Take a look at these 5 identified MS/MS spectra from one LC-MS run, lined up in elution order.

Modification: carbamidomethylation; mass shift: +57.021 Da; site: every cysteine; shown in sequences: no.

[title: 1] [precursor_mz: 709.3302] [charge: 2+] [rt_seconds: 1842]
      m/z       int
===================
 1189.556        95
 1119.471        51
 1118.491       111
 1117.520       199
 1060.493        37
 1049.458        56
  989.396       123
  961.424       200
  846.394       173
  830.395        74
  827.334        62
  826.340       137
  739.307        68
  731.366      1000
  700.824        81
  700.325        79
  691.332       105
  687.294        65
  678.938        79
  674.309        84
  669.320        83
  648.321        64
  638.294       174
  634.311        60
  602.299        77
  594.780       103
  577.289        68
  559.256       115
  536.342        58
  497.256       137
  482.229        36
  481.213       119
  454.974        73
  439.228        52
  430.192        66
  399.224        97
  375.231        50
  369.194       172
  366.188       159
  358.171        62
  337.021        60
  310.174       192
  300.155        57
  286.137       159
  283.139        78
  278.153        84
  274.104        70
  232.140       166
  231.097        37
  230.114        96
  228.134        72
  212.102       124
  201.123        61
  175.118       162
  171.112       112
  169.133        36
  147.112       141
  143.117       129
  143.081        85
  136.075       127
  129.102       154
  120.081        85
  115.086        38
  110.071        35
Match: AASAGVDDPHQHGR
Assignment confidence: confident
Lower-ranked matches: none close
Elemental formula: C57H88N22O21; Calculated mass: 1416.6494 Da; Mass error: -2.5 ppm; Explained intensity: 53%; Source protein: Cartilage acidic protein 1 (CRTAC1, Q9NQ79); Measured neutral mass: 1416.646 Da; Order not fixed by the main ion series: none
Fragment ions:
immonium H 110.07
a2 115.09
b2 143.08
y1 175.12
b3-H2O 212.10
AGV internal 228.13
b3 230.11
y2 232.14
b4-H2O 283.14
b5 358.17
y3 369.19
b6-H2O 439.23
y8²⁺ 481.21
y4 497.26
y10²⁺ 559.26
y11²⁺ 594.78
y5 634.31
y12²⁺ 638.29
b8 687.29
prec-H2O²⁺ 700.33
prec-NH3²⁺ 700.82
y6 731.37
y7 846.39
y8 961.42
b11 1049.46
y9 1060.49
y10 1117.52

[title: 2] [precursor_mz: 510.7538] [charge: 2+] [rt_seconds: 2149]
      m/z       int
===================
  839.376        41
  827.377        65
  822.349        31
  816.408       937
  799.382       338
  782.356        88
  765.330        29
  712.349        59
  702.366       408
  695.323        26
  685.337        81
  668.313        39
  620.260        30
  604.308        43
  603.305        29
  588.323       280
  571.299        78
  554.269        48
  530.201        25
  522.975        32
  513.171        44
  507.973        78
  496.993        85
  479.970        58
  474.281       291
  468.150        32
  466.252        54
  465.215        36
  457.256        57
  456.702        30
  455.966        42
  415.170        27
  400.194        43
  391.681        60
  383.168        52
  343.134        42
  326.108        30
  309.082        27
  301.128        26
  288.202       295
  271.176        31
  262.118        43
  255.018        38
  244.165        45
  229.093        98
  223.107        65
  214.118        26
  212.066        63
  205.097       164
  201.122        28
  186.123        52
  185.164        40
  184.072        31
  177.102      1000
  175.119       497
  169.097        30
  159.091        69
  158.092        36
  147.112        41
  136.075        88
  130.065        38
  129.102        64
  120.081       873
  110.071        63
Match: GFNNNWLR
Assignment confidence: confident
Lower-ranked matches: none close
Elemental formula: C46H65N15O12; Calculated mass: 1019.4937 Da; Mass error: -0.7 ppm; Explained intensity: 75%; Source protein: Cartilage acidic protein 1 (CRTAC1, Q9NQ79); Measured neutral mass: 1019.493 Da; Order not fixed by the main ion series: G1-F2
Fragment ions:
immonium F 120.08
y1-NH3 158.09
immonium W 159.09
y1 175.12
a2 177.10
b2 205.10
NN internal 229.09
FN internal 262.12
y2-NH3 271.18
y2 288.20
b3-H2O 301.13
NNN internal 343.13
y6-NH3²⁺ 400.19
b4-H2O 415.17
y3-NH3 457.26
y3 474.28
b5-NH3 530.20
y4-NH3 571.30
y4 588.32
y5-NH3 685.34
y5 702.37
y6-NH3 799.38
y6 816.41

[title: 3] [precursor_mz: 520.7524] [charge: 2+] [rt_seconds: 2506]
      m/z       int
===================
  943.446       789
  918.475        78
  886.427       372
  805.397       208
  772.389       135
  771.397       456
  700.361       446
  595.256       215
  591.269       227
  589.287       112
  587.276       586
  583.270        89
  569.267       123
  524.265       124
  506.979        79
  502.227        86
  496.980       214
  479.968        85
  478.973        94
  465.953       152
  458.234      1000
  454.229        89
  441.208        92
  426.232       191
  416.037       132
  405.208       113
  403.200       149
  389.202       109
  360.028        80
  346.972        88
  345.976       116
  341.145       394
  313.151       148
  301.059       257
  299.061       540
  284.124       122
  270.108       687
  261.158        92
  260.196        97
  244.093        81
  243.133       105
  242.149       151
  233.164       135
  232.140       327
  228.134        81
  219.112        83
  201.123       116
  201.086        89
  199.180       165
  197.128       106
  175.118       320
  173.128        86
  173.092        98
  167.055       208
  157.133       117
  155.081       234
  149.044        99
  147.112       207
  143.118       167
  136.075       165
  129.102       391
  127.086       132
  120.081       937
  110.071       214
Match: PGDALEPEGR
Assignment confidence: confident
Lower-ranked matches: none close
Elemental formula: C43H69N13O17; Calculated mass: 1039.4934 Da; Mass error: -3.1 ppm; Explained intensity: 49%; Source protein: Cartilage acidic protein 1 (CRTAC1, Q9NQ79); Measured neutral mass: 1039.490 Da; Order not fixed by the main ion series: P7-E8
Fragment ions:
a2 127.09
b2 155.08
y1 175.12
y2 232.14
LE internal 243.13
GDA internal 244.09
b3 270.11
PEG internal 284.12
a4 313.15
b4 341.15
a5 426.23
y4-NH3 441.21
b5 454.23
y4 458.23
y5-H2O 569.27
b6 583.27
y5 587.28
y6 700.36
y7 771.40
y8 886.43
y9 943.45

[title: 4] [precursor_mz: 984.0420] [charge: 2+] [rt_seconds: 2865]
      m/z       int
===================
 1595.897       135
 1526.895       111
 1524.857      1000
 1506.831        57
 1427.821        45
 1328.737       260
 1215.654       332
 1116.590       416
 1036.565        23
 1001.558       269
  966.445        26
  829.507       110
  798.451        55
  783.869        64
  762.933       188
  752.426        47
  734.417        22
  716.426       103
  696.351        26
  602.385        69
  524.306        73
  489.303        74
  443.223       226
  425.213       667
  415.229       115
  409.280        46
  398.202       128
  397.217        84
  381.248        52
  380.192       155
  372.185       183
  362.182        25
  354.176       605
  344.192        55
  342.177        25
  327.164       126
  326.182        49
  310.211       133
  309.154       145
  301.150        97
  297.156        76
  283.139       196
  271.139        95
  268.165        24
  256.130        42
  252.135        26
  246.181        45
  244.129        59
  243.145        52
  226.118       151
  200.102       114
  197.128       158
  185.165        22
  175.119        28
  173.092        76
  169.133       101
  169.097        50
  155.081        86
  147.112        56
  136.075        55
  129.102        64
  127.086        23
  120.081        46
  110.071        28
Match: GAATAAPVLVDGDLNLGSVVK
Assignment confidence: confident
Lower-ranked matches: none close
Elemental formula: C86H147N23O29; Calculated mass: 1966.0735 Da; Mass error: -2.1 ppm; Explained intensity: 80%; Source protein: Cartilage acidic protein 1 (CRTAC1, Q9NQ79); Measured neutral mass: 1966.069 Da; Order not fixed by the main ion series: G1-A3, P7-V8, G12-D13, G17-V19
Fragment ions:
y1-H2O 129.10
y1 147.11
AT-H2O internal 155.08
AP internal 169.10
PV-CO internal 169.13
AT internal 173.09
PV internal 197.13
b3 200.10
AAT-H2O internal 226.12
AAT internal 244.13
y2 246.18
APV internal 268.17
b4-H2O 283.14
b4 301.15
PVL internal 310.21
a5 344.19
b5-H2O 354.18
b5 372.19
APVL internal 381.25
PVLV internal 409.28
a6 415.23
b6-H2O 425.21
b6 443.22
y5 489.30
PVLVD internal 524.31
y6 602.39
y7 716.43
b9-H2O 734.42
b9 752.43
y15²⁺ 762.93
y16²⁺ 798.45
y8 829.51
y10 1001.56
y11 1116.59
y12 1215.65
y13 1328.74
y15 1524.86
y16 1595.90

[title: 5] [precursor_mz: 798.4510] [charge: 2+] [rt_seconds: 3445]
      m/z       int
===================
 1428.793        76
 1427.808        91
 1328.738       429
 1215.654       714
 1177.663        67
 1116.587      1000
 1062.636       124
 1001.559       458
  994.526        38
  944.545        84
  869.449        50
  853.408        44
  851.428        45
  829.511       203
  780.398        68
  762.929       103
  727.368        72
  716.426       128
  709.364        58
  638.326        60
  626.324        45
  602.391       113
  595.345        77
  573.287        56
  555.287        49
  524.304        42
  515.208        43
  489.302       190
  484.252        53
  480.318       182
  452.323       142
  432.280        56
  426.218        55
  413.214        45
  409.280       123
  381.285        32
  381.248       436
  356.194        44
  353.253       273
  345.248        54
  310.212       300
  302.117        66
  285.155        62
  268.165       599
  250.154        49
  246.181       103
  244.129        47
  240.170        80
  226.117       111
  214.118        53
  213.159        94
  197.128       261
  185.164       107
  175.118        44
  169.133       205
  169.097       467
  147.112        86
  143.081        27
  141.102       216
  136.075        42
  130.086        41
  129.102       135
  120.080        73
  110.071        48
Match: APVLVDGDLNLGSVVK
Assignment confidence: confident
Lower-ranked matches: none close
Elemental formula: C71H122N18O23; Calculated mass: 1594.8930 Da; Mass error: -3.5 ppm; Explained intensity: 85%; Source protein: Cartilage acidic protein 1 (CRTAC1, Q9NQ79); Measured neutral mass: 1594.887 Da; Order not fixed by the main ion series: none
Fragment ions:
y1-H2O 129.10
y1-NH3 130.09
a2 141.10
y1 147.11
b2 169.10
PV-CO internal 169.13
VL-CO internal 185.16
PV internal 197.13
VL internal 213.16
GSV-H2O internal 226.12
a3 240.17
GSV internal 244.13
y2 246.18
b3-H2O 250.15
b3 268.17
NLG internal 285.16
PVL internal 310.21
y3 345.25
a4 353.25
b4 381.25
PVLV internal 409.28
y4 432.28
a5 452.32
b5 480.32
y5 489.30
PVLVD internal 524.30
b6 595.35
y6 602.39
y7 716.43
y15²⁺ 762.93
y8 829.51
y9 944.55
b10 994.53
y10 1001.56
y11 1116.59
y12 1215.65
y13 1328.74
y14 1427.81

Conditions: The biological source of the sample is Homo sapiens. Fragmentation method: HCD.